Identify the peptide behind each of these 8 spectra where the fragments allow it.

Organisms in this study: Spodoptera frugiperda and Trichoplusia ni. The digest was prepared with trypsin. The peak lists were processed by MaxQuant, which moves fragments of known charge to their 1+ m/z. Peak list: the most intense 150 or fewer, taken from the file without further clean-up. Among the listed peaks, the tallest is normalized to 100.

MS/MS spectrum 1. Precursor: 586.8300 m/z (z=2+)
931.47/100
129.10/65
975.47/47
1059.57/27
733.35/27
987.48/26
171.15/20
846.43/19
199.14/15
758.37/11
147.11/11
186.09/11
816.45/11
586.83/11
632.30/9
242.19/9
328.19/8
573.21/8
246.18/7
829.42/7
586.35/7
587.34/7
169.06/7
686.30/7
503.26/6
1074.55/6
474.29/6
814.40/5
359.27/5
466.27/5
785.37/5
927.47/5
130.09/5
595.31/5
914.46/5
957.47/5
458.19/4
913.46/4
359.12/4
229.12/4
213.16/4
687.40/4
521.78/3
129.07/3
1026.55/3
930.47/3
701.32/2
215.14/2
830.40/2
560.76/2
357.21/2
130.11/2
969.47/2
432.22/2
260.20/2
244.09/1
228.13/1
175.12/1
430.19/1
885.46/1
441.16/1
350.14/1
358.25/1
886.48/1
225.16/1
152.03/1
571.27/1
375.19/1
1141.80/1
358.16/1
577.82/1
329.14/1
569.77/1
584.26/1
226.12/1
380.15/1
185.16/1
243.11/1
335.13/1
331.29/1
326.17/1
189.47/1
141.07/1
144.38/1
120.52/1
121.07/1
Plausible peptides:
  LKN[Deamidated]ENVDIVK (confidence 99%)
Modifications: deamidation on N3
Bond coverage: 8 of 9
Protein match: Protein disulfide-isomerase (LOC113501793, A0A7E5WEJ6)
Precursor neutral mass: 1171.645 Da
Fragment annotation: 147.11 [y1] | 246.18 [y2] | 359.27 [y3] | 474.29 [y4] | 687.40 [y6] | 816.45 [y7] | 931.47 [y8] | 1059.57 [y9] | 242.19 [b2] | 357.21 [b3] | 814.40 [b7] | 1026.55 [b9] | 129.10 [y1-H2O] | 130.09 [y1-NH3] | 913.46 [y8-H2O] | 521.78 [y9-NH3^2+] | 225.16 [b2-NH3] | 577.82 [p-H2O^2+] | 586.83 [p^2+] | 328.19 [int. VDI] | 329.14 [int. NVD] | 359.12 [int. N[Deamidated]EN] | 458.19 [int. N[Deamidated]ENV] | 130.11 [y1-H2O 13C]

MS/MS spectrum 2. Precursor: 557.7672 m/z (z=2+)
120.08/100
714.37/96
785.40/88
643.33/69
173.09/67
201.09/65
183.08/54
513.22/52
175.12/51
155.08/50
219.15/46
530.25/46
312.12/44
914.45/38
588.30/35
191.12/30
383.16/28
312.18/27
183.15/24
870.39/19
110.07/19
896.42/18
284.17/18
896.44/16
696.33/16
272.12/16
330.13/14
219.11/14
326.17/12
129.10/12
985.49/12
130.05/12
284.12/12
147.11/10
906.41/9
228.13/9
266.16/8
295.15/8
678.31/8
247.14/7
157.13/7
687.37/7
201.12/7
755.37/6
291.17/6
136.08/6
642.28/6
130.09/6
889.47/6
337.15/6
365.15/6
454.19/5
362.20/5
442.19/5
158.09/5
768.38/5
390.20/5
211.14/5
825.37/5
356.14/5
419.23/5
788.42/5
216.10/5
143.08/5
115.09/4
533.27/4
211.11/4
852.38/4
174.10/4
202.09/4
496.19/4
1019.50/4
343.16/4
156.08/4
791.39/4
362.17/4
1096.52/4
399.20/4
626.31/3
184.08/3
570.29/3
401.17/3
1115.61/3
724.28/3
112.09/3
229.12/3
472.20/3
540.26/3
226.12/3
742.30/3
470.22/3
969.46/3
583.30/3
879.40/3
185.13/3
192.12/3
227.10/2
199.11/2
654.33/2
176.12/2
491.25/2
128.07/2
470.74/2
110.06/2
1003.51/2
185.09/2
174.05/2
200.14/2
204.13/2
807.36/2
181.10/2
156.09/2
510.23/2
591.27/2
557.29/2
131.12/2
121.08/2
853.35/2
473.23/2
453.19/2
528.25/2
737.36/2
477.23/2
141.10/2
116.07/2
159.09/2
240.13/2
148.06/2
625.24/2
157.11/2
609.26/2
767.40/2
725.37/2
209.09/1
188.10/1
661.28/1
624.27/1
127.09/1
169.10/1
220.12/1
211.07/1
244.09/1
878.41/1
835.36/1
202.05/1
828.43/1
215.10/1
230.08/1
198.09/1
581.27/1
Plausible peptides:
  EAEAAIW[Dioxidation]HR (confidence 90%)
Modifications: dioxidation on W7
Bond coverage: 8 of 8
Protein match: Pyruvate kinase (LOC118281561, A0A2H1V6Z8)
Precursor neutral mass: 1113.520 Da
Fragment annotation: 175.12 [y1] | 312.18 [y2] | 530.25 [y3] | 643.33 [y4] | 714.37 [y5] | 785.40 [y6] | 914.45 [y7] | 985.49 [y8] | 201.09 [b2] | 330.13 [b3] | 401.17 [b4] | 472.20 [b5] | 157.11 [y1-H2O] | 158.09 [y1-NH3] | 295.15 [y2-NH3] | 513.22 [y3-NH3] | 626.31 [y4-NH3] | 768.38 [y6-NH3] | 896.44 [y7-H2O] | 183.08 [b2-H2O] | 312.12 [b3-H2O] | 383.16 [b4-H2O] | 454.19 [b5-H2O] | 173.09 [a2] | 115.09 [int. AA-CO] | 143.08 [int. AA] | 157.13 [int. AI-CO] | 185.13 [int. AI] | 272.12 [int. AEA] | 343.16 [int. AEAA] | 356.14 [int. W[Dioxidation]H] | 540.26 [int. AIW[Dioxidation]H] | 110.07 [immonium H] | 112.09 [immonium R-NH3] | 159.09 [immonium W] | 174.10 [a2 13C] | 176.12 [y1 13C] | 184.08 [b2-H2O 13C] | 202.09 [b2 13C]

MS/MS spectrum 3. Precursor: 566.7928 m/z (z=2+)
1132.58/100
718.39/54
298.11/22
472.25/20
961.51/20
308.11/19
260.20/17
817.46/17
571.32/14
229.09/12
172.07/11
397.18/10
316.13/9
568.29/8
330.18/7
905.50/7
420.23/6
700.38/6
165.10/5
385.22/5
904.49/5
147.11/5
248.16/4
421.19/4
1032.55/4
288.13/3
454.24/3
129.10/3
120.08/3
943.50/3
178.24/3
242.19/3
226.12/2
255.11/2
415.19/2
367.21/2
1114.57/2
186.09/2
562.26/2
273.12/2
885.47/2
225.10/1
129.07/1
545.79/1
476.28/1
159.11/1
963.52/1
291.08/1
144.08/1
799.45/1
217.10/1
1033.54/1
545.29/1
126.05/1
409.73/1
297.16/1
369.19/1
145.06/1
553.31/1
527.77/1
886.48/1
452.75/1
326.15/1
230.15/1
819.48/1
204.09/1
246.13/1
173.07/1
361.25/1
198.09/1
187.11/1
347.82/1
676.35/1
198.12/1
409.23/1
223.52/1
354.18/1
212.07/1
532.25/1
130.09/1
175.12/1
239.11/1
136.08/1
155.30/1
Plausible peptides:
  [Carbamyl]-GAGSVFVSHTK (confidence 90%)
Modifications: carbamylation on the N-terminus
Bond coverage: 10 of 10
Protein match: Large ribosomal subunit protein uL2 (RpL8, Q95V39)
Precursor neutral mass: 1131.571 Da
Fragment annotation: 147.11 [y1] | 248.16 [y2] | 385.22 [y3] | 472.25 [y4] | 571.32 [y5] | 718.39 [y6] | 817.46 [y7] | 409.23 [y7^2+] | 904.49 [y8] | 452.75 [y8^2+] | 961.51 [y9] | 1032.55 [y10] | 172.07 [b2] | 229.09 [b3] | 316.13 [b4] | 415.19 [b5] | 562.26 [b6] | 129.10 [y1-H2O] | 130.09 [y1-NH3] | 230.15 [y2-H2O] | 367.21 [y3-H2O] | 454.24 [y4-H2O] | 553.31 [y5-H2O] | 700.38 [y6-H2O] | 799.45 [y7-H2O] | 943.50 [y9-H2O] | 298.11 [b4-H2O] | 397.18 [b5-H2O] | 144.08 [a2] | 288.13 [a4] | 1132.58 [p] | 129.07 [int. AG] | 145.06 [int. GS] | 159.11 [int. SV-CO] | 187.11 [int. SV] | 225.10 [int. SH] | 239.11 [int. HT] | 326.15 [int. SHT] | 120.08 [immonium F] | 173.07 [b2 13C] | 1033.54 [y10 13C]

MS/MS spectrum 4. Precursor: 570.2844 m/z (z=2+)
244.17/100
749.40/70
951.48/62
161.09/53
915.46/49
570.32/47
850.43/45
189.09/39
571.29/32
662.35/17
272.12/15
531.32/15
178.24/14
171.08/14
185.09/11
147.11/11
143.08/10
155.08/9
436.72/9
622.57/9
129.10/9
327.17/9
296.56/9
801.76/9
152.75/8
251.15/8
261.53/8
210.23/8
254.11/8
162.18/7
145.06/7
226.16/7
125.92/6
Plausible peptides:
  TSTTSMTSVPK (confidence 99%)
Modifications: none
Bond coverage: 7 of 10
Precursor neutral mass: 1138.554 Da
Fragment annotation: 147.11 [y1] | 244.17 [y2] | 531.32 [y5] | 662.35 [y6] | 749.40 [y7] | 850.43 [y8] | 951.48 [y9] | 189.09 [b2] | 129.10 [y1-H2O] | 226.16 [y2-H2O] | 171.08 [b2-H2O] | 272.12 [b3-H2O] | 161.09 [a2]

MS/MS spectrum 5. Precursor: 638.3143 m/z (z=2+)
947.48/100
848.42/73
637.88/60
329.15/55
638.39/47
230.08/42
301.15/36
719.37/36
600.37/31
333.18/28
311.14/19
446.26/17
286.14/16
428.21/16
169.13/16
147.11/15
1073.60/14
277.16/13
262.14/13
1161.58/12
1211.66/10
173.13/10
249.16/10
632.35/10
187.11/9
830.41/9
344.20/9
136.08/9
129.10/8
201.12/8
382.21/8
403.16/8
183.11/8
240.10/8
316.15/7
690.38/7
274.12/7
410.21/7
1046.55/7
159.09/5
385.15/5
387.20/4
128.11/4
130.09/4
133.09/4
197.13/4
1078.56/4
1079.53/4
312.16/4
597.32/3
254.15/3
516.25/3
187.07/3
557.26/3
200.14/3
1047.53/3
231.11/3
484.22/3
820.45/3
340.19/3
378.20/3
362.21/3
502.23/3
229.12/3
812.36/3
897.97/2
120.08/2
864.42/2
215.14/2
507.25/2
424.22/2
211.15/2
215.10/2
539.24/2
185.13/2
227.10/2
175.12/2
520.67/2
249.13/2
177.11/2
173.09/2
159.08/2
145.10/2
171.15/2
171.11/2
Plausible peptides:
  [Carbamyl]-ADVVESWIADK (confidence 80%)
Precursor neutral mass: 1274.614 Da
Fragment annotation: 147.11 [y1] | 262.14 [y2] | 333.18 [y3] | 446.26 [y4] | 632.35 [y5] | 719.37 [y6] | 848.42 [y7] | 947.48 [y8] | 1046.55 [y9] | 1161.58 [y10] | 230.08 [b2] | 329.15 [b3] | 428.21 [b4] | 557.26 [b5] | 129.10 [y1-H2O] | 130.09 [y1-NH3] | 316.15 [y3-NH3] | 830.41 [y7-H2O] | 311.14 [b3-H2O] | 410.21 [b4-H2O] | 539.24 [b5-H2O] | 812.36 [b7-H2O] | 301.15 [a3] | 159.08 [int. AD-CO] | 185.13 [int. IA] | 187.07 [int. AD] | 187.11 [int. DV-CO] | 201.12 [int. VE-CO] | 215.10 [int. DV] | 229.12 [int. VE] | 274.12 [int. SW] | 385.15 [int. ESW-H2O] | 403.16 [int. ESW] | 502.23 [int. VESW] | 516.25 [int. ESWI] | 159.09 [immonium W]

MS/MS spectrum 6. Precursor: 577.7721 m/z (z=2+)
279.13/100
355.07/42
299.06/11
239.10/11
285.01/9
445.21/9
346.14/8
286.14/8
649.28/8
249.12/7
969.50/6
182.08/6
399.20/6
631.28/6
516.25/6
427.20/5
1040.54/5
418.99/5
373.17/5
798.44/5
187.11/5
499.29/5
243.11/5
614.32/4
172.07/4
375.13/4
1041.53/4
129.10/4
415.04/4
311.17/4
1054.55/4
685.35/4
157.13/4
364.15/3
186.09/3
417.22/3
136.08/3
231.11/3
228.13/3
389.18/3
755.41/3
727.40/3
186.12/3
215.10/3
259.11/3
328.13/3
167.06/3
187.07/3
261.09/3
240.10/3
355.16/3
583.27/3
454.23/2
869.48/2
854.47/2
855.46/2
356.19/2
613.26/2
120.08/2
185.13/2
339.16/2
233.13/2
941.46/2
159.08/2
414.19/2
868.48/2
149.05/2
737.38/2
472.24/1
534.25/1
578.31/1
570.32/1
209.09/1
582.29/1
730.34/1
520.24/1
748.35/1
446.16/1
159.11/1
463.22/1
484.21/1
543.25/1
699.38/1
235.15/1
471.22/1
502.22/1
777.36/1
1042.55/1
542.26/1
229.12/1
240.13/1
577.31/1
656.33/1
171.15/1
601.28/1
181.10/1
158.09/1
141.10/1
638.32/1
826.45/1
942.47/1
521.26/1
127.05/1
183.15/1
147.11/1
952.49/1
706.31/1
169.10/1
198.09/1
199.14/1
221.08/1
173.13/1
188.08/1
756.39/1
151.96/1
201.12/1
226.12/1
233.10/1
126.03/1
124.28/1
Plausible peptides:
  EFSVADVQPY (confidence 99%)
Modifications: none
Bond coverage: 7 of 9
Protein match: 97 kDa heat shock protein isoform X1 (LOC113508321, A0A7E5X348)
Precursor neutral mass: 1153.530 Da
Fragment annotation: 182.08 [y1] | 279.13 [y2] | 364.15 [b3] | 463.22 [b4] | 534.25 [b5] | 649.28 [b6] | 748.35 [b7] | 389.18 [y3-H2O] | 259.11 [b2-H2O] | 346.14 [b3-H2O] | 445.21 [b4-H2O] | 516.25 [b5-H2O] | 631.28 [b6-H2O] | 730.34 [b7-H2O] | 249.12 [a2] | 286.14 [int. VAD] | 373.17 [int. SVAD] | 120.08 [immonium F] | 136.08 [immonium Y]

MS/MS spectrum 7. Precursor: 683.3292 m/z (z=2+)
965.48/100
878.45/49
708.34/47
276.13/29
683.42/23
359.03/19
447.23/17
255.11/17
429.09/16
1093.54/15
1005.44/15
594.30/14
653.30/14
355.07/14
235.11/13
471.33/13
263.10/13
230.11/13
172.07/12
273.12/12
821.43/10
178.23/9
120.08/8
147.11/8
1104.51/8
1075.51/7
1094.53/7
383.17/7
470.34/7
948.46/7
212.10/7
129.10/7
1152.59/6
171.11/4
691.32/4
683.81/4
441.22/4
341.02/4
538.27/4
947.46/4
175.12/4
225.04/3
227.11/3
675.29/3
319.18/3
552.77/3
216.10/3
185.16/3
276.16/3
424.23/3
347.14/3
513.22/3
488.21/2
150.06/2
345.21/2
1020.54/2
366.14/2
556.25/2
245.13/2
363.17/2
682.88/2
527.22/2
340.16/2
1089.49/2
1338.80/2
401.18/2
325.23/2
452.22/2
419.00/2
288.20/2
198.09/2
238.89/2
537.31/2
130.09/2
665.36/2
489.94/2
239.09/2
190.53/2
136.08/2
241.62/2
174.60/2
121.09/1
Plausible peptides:
  [Carbamyl]-GATQSGINFGNTR (confidence 85%)
Modifications: carbamylation on the N-terminus
Bond coverage: 10 of 12
Precursor neutral mass: 1364.644 Da
Fragment annotation: 175.12 [y1] | 276.16 [y2] | 447.23 [y4] | 594.30 [y5] | 708.34 [y6] | 821.43 [y7] | 878.45 [y8] | 965.48 [y9] | 1093.54 [y10] | 172.07 [b2] | 273.12 [b3] | 401.18 [b4] | 488.21 [b5] | 691.32 [y6-NH3] | 947.46 [y9-H2O] | 948.46 [y9-NH3] | 1075.51 [y10-H2O] | 538.27 [y10-H2O^2+] | 255.11 [b3-H2O] | 383.17 [b4-H2O] | 527.22 [b6-H2O] | 245.13 [a3] | 171.11 [int. GI] | 198.09 [int. QS-H2O] | 212.10 [int. TQ-H2O] | 216.10 [int. QS] | 230.11 [int. TQ] | 120.08 [immonium F] | 121.09 [immonium F 13C]

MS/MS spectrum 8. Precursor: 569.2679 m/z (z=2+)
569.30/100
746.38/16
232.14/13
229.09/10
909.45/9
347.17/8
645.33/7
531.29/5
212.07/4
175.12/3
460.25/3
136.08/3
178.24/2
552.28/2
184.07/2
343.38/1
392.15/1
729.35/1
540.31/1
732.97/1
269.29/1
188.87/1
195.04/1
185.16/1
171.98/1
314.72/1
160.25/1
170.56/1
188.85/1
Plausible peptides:
  NNYTNALN[Deamidated]GR (confidence 99%)
Modifications: deamidation on N8
Bond coverage: 8 of 9
Protein match: A-kinase anchor protein 17A isoform X1 (LOC113493814, A0A7E5VH53)
Precursor neutral mass: 1136.521 Da
Fragment annotation: 175.12 [y1] | 232.14 [y2] | 347.17 [y3] | 460.25 [y4] | 531.29 [y5] | 645.33 [y6] | 746.38 [y7] | 909.45 [y8] | 229.09 [b2] | 392.15 [b3] | 729.35 [y7-NH3] | 212.07 [b2-NH3] | 136.08 [immonium Y]